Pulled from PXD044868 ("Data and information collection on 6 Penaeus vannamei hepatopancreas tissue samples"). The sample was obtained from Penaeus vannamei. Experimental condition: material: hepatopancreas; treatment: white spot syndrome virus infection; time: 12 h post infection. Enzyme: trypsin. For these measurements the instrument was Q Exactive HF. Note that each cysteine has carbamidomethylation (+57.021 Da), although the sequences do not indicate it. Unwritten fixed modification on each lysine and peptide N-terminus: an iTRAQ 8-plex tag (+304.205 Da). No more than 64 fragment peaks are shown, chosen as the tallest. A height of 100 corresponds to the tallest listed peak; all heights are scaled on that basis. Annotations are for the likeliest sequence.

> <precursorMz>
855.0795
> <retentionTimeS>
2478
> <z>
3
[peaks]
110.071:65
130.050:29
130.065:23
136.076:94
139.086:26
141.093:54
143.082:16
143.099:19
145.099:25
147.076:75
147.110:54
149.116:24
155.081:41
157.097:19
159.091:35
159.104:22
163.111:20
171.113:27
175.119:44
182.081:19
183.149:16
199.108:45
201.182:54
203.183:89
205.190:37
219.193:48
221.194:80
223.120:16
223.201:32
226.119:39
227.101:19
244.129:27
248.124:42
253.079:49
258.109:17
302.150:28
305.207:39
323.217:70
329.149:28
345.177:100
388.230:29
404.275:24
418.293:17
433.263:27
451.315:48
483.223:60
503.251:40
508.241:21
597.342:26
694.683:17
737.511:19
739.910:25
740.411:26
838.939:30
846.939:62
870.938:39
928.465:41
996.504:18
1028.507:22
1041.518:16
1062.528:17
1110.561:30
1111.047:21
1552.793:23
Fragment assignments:
| m/z | ion |
|---|---|
| 345.177 | y3 |
| 136.076 | imm Y |
| 147.076 | y1 |
| 110.071 | imm H |
| 248.124 | y2 |
| 870.938 | b10^2 |
| 159.091 | imm W |
| 130.050 | y1-17 |
| 740.411 | b8^2 isotope |
| 597.342 | b5^2 |
| 739.910 | b8^2 |
| 1028.507 | b12^2 |
| 508.241 | y4 |
| 737.511 | b1 |
Matches: {"KHGFDGLDM[Oxidation]DWEYPTQ": 0.98}
Elemental formula: C101[13C]14H167N27[15N]2O35S
Calculated mass: 2562.2310 Da
Mass error: -5.6 ppm
Intensity explained: 27%
Cleavages seen: 8 of 15
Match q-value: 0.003
Observed mass: 2562.217 Da
Cleavage: one end was not made by the enzyme
Stretches of unproven order: H2-D5, G6-D8, M9-D10, W11-E12